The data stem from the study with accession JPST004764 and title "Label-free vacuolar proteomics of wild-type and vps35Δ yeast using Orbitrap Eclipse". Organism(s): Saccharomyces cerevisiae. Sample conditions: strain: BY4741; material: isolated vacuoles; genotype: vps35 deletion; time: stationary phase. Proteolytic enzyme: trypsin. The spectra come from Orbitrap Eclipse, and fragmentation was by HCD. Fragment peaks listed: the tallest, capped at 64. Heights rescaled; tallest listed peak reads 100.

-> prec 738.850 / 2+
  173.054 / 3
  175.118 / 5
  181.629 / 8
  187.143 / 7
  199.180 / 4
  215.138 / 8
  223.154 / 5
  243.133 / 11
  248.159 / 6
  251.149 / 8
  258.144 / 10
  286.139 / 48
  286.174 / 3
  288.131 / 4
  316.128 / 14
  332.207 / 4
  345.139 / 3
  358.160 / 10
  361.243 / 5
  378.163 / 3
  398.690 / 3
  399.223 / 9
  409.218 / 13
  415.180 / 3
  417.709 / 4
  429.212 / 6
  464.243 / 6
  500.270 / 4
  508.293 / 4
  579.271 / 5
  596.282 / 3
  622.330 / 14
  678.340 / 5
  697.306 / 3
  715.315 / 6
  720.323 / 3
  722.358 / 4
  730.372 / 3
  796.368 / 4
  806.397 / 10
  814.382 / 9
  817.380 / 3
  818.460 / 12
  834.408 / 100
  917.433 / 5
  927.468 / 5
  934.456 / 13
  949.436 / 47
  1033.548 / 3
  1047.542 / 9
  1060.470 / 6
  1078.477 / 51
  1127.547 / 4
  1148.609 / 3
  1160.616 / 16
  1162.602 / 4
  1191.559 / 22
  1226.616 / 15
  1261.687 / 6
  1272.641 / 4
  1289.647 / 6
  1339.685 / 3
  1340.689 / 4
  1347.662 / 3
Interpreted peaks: 175.118 y1, 409.218 y3, 622.330 y5, 834.408 y7, 417.709 y7++, 949.436 y8, 1078.477 y9, 1191.559 y10, 596.282 y10++, 173.054 b2, 286.139 b3, 399.223 b4, 720.323 y6-NH3, 817.380 y7-NH3, 1060.470 y9-H2O, 258.144 a3, 215.138 int LE-CO, 243.133 int LE, 358.160 int LED
Peptide: DGLLEDPDNVSFR [99%]
Calculated mass: 1475.6892 Da; Explained intensity: 59%; Bond coverage: 8 of 12; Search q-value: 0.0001; Taxon: Saccharomyces cerevisiae; Observed mass: 1475.685 Da; Order not shown by the fragments: D1-G2, P7-D8, N9-V10, S11-F12
Further peaks fit a co-eluting peptide: WELLQQVDTSTR (2+, m/z 738.37): 316.128 b2, 429.212 b3, 464.243 y4, 579.271 y5, 678.340 y6, 806.397 y7, 934.456 y8, 1047.542 y9, 1160.616 y10